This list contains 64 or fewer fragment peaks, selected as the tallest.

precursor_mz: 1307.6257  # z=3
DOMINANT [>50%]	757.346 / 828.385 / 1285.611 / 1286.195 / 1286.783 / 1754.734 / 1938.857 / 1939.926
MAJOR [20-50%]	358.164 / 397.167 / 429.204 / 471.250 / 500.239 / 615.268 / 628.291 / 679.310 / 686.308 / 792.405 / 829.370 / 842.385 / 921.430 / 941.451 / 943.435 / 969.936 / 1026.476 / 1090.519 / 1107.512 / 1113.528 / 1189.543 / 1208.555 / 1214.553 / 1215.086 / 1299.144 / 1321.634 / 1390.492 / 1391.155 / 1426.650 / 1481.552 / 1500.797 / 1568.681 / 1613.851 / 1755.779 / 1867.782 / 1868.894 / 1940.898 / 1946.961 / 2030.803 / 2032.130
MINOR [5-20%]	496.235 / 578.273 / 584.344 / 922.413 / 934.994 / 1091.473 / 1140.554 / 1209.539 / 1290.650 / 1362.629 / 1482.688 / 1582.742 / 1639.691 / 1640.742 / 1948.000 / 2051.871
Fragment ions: 578.273 [y5] | 679.310 [y6] | 842.385 [y7] | 943.435 [y8] | 1189.543 [y10] | 921.430 [y15++] | 1938.857 [y16] | 969.936 [y16++] | 1026.476 [y17++] | 1362.629 [y23++] | 1391.155 [y24++] | 1426.650 [y25++] | 1582.742 [y28++] | 358.164 [b3] | 429.204 [b4] | 500.239 [b5] | 615.268 [b6] | 686.308 [b7] | 757.346 [b8] | 828.385 [b9] | 941.451 [b10] | 1140.554 [b12]
Match: DLEAADAAALQAGN(+0.98)GEEEILPHC(+57.02)NLQVFTYTC(+57.02)DVGK (50%); DLEAADAAALQAGNGEEEILPHC(+57.02)N(+0.98)LQVFTYTC(+57.02)DVGK (10%); something else (40%)

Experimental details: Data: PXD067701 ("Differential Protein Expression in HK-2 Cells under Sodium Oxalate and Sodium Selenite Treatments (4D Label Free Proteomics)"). The sample originates from Homo sapiens. The sample: strain: HK-2; material: cells. Protein cleavage by trypsin. Instrument: Q Exactive, HCD.